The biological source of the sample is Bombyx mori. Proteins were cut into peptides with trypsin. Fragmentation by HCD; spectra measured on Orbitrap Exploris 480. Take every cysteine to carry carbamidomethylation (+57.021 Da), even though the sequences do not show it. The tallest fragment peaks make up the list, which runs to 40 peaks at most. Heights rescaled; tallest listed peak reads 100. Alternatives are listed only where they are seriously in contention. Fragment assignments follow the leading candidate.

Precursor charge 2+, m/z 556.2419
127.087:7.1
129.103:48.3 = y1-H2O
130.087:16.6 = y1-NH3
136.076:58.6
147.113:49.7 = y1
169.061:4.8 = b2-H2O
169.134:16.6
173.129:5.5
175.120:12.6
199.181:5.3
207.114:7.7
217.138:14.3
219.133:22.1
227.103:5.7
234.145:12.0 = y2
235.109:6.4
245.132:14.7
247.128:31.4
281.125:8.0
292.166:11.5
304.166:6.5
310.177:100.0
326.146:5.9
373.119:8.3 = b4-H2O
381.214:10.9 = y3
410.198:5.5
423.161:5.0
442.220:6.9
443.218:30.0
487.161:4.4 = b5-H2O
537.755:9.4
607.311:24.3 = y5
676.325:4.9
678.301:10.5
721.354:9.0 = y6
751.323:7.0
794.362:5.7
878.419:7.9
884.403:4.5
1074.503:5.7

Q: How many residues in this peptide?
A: Peptide length = 10 residues.

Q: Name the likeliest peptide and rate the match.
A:
1. EGGM(ox)NPEFSK | near certain, 99%

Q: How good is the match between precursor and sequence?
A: A theoretical m/z of 556.2399 puts the error at +3.7 ppm.